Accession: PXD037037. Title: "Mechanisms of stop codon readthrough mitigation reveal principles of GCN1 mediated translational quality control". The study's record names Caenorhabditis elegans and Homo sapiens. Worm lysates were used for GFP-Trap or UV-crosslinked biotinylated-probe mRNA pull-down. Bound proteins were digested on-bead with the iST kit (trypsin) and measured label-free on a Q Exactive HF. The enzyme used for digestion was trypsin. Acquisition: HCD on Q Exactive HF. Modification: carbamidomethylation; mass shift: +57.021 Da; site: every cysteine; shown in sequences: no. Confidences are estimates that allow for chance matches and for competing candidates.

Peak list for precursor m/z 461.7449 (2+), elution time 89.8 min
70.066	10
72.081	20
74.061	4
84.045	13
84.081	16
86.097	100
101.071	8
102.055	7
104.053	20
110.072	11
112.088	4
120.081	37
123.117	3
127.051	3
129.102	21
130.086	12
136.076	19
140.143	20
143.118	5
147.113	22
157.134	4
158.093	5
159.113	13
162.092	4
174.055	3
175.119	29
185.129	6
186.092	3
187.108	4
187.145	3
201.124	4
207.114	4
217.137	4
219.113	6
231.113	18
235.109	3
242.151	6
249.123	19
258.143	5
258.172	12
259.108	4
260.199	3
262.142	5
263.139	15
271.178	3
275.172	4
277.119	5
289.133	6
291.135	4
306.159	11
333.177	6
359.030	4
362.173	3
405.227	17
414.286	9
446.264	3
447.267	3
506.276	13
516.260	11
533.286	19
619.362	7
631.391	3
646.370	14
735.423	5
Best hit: EFLQVMR
Estimated probability: 0.98
PTMs: none
Chemical formula: C41H67N11O11S
Calculated monoisotopic mass: 921.4742 Da
Precursor error: +1.1 ppm
Intensity explained: 51%
Cleavages seen: 5 of 6
Observed mass: 921.475 Da
Peak identities: 175.119 = y1 | 306.159 = y2 | 405.227 = y3 | 533.286 = y4 | 646.370 = y5 | 277.119 = b2 | 158.093 = y1-NH3 | 289.133 = y2-NH3 | 516.260 = y4-NH3 | 259.108 = b2-H2O | 102.055 = a1 | 249.123 = a2 | 242.151 = internal LQ | 72.081 = Imm-V | 84.045 = Imm-E-H2O | 86.097 = Imm-L/I | 101.071 = Imm-Q | 104.053 = Imm-M | 112.088 = Imm-R-NH3 | 120.081 = Imm-F